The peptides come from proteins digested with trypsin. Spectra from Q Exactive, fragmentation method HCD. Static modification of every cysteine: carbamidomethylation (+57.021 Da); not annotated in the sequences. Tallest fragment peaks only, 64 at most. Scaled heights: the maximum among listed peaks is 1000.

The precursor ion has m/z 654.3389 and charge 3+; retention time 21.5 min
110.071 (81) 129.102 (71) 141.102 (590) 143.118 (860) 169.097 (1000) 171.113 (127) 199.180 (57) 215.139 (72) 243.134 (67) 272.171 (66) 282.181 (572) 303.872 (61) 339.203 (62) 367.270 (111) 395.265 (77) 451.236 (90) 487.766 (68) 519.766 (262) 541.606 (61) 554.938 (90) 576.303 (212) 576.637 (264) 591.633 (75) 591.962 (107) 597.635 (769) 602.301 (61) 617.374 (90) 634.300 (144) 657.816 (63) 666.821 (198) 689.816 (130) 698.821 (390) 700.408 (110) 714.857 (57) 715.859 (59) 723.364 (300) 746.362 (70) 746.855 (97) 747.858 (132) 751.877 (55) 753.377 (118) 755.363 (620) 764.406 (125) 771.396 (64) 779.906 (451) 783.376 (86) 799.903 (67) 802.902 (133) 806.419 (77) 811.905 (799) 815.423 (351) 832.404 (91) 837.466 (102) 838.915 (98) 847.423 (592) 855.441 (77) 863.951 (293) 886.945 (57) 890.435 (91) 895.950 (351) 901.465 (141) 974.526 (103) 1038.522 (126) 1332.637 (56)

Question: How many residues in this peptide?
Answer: The peptide has 17 residues.

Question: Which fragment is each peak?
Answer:
110.071: imm. H
129.102: y1-H2O
141.102: PA-CO internal
143.118: a2
169.097: PA internal
171.113: b2
215.139: IE-CO internal
243.134: IE internal
282.181: IPA internal
339.203: b4
395.265: IPAL internal
451.236: y7++
487.766: y8-CH4SO++
519.766: y8++
597.635: y15+++
602.301: y10-CH4SO++
617.374: y5
634.300: y10++
666.821: y11-CH4SO++
689.816: y11-H2O++
698.821: y11++
700.408: y6-CH4SO
723.364: y12-CH4SO++
746.362: y12-H2O++
746.855: y12-NH3++
755.363: y12++
764.406: y6
779.906: y13-CH4SO++
802.902: y13-H2O++
811.905: y13++
815.423: y14-CH4SO++
837.466: y7-CH4SO
838.915: y14-NH3++
847.423: y14++
863.951: y15-CH4SO++
886.945: y15-H2O++
895.950: y15++
901.465: y7
974.526: y8-CH4SO
1038.522: y8
1332.637: y11-CH4SO

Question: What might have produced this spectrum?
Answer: GIPALIENDHHM(ox)NSIRK
Confidence: high
Other possibilities: -